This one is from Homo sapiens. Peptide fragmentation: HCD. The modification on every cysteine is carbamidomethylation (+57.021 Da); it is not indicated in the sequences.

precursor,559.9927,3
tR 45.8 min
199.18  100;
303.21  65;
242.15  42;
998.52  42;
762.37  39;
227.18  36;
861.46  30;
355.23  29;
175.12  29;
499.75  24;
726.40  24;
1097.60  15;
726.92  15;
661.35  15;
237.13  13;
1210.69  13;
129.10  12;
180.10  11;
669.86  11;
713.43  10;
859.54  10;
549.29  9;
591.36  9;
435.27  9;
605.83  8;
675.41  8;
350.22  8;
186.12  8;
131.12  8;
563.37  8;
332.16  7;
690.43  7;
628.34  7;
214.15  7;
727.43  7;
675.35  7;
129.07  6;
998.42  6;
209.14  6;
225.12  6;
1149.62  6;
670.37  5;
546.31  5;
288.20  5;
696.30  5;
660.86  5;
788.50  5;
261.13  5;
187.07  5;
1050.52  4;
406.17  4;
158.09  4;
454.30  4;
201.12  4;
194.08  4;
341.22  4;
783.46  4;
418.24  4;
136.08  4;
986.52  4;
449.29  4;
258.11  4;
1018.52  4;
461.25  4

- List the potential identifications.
  LILQLVHVSQEDKR
How sure: confident, 99%
Other possibilities: none

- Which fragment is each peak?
  158.09 → y1-NH3
175.12 → y1
199.18 → a2
209.14 → int(VH-CO)
214.15 → int(LQ-CO)
227.18 → b2
237.13 → int(VH)
242.15 → int(LQ)
258.11 → int(QE)
303.21 → y2
341.22 → int(QLV)
350.22 → int(LVH)
355.23 → int(ILQ)
418.24 → y3
449.29 → int(LVHV)
454.30 → int(LQLV)
499.75 → y8++
549.29 → y9++
605.83 → y10++
661.35 → y11-NH3++
669.86 → y11++
726.40 → y12++
762.37 → y6

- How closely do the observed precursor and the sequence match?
  Calculated m/z 559.9931 implies an error of -0.6 ppm.

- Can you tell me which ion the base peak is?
  The peak at m/z 199.18 is assigned to a2, which represents the first 2 residues (LI), charge 1+, minus CO.

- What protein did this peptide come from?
  Dynamin-1-like protein (DNM1L, O00429), residues 63 to 76.